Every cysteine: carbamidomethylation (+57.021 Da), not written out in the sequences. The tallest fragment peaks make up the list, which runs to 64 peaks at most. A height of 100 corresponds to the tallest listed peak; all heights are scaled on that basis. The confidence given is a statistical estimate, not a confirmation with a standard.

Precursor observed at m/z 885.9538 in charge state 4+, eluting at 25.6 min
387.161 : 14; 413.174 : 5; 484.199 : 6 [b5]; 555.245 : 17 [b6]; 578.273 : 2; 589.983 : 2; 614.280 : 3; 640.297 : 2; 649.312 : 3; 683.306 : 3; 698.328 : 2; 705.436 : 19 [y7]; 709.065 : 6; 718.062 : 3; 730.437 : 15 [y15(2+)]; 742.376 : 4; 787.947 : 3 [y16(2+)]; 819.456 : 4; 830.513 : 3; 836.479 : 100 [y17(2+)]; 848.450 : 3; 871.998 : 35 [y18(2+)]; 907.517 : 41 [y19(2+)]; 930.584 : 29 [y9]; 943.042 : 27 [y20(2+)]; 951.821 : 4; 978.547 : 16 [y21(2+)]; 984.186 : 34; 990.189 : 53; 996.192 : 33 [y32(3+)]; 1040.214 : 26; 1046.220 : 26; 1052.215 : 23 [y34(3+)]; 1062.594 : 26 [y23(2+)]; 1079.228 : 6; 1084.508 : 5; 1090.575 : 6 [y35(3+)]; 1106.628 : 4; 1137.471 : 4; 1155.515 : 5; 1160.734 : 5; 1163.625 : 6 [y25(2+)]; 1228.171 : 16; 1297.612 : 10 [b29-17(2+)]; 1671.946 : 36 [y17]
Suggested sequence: AAEDPAP(ox)ASSSSKDSPAAAAAPDGATATKPKPPPIGPK
Probability correct: 0.30
Precursor neutral mass: 3539.786 Da

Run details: Organism: Arabidopsis thaliana. Experimental condition: strain: Col-0; time: 2.5 weeks growth; medium: soil, 16 hour photoperiod. Digestion of the proteins employed trypsin. Instrument | Q Exactive.